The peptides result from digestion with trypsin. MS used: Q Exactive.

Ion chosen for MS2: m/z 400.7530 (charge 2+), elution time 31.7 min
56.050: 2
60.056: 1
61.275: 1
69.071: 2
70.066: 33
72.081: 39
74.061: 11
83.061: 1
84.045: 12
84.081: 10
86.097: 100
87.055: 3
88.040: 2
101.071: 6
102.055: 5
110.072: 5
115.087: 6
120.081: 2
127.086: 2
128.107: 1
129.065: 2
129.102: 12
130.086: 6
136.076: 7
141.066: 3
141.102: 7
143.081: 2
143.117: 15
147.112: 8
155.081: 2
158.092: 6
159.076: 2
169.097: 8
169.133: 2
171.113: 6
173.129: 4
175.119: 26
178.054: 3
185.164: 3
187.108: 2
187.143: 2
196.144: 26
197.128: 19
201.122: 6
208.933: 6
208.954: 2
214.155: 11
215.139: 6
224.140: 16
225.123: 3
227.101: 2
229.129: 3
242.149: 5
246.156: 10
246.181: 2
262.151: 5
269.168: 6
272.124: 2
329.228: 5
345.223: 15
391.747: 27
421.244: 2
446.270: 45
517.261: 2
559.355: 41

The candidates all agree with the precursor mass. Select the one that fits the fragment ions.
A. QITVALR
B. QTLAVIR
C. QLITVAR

C - QLITVAR. b and y ions matched in the spectrum: 3 for A, 1 for B and 6 for C.

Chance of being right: 99%
Labelled peaks: 72.081 Imm-V | 74.061 Imm-T | 84.045 Imm-Q-17 | 86.097 Imm-L/I | 101.071 a1 | 143.117 int. VA-28 | 158.092 y1-17 | 171.113 int. VA | 173.129 int. TV-28 | 175.119 y1 | 187.143 int. IT-28 | 197.128 int. IT-18 | 201.122 int. TV | 214.155 a2 | 215.139 int. IT | 224.140 b2-18 | 225.123 b2-17 | 229.129 y2-17 | 242.149 b2 | 246.156 y2 | 345.223 y3 | 391.747 precursor-18^2 | 446.270 y4 | 559.355 y5